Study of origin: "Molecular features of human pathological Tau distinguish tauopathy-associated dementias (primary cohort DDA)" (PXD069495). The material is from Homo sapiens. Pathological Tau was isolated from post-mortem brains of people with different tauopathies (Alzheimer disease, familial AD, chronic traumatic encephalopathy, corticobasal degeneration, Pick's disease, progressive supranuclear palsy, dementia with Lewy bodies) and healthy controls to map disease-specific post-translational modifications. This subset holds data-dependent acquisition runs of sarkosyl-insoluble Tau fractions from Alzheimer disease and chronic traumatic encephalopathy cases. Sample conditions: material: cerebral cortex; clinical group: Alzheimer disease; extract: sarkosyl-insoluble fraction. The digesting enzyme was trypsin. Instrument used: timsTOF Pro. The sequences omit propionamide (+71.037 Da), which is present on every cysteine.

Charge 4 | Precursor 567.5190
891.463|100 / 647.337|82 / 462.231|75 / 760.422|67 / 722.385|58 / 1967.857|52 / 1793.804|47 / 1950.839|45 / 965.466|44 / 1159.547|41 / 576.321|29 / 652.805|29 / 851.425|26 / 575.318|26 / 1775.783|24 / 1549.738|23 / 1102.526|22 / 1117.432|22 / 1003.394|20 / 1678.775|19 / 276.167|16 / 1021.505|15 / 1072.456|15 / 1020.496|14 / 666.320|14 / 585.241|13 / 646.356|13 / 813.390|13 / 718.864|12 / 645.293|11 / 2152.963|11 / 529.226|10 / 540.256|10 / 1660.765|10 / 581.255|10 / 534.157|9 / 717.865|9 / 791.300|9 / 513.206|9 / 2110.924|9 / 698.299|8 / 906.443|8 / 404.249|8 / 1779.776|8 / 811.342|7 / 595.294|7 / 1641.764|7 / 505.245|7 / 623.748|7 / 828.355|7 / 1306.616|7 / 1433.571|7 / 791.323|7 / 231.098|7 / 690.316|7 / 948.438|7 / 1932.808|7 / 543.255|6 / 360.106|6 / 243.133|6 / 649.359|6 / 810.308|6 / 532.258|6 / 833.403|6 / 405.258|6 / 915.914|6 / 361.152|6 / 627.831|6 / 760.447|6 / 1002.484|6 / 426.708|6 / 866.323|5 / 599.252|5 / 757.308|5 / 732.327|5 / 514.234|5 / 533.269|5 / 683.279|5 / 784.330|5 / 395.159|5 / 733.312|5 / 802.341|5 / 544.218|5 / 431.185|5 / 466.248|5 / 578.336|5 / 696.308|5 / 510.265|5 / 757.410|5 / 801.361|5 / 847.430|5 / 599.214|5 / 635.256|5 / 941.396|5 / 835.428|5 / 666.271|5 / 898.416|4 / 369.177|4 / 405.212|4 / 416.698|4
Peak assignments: ET internal 231.098; y(2) 276.167; DED internal 360.106; SVC internal 361.152; y(3) 405.212; y(4) 462.231; y(9)-NH3^2 543.255; y(5) 575.318; y(11)-NH3^2 645.293; y(12)^2 717.865; y(6) 722.385; y(7) 851.425; y(8)-NH3 948.438; y(8) 965.466; y(9) 1102.526; y(10) 1159.547; y(11) 1306.616; y(13) 1549.738; y(14)-H2O 1660.765; y(14) 1678.775; y(15)-H2O 1775.783; y(15) 1793.804; y(16)-NH3 1950.839; y(16) 1967.857
Potential peptides:
* ISVCDEDKFGHNEFIGETR [0.99]
Mass error: +6.4 ppm
Explained intensity: 41%
Cleavages seen: 15 of 18
Taxon: Homo sapiens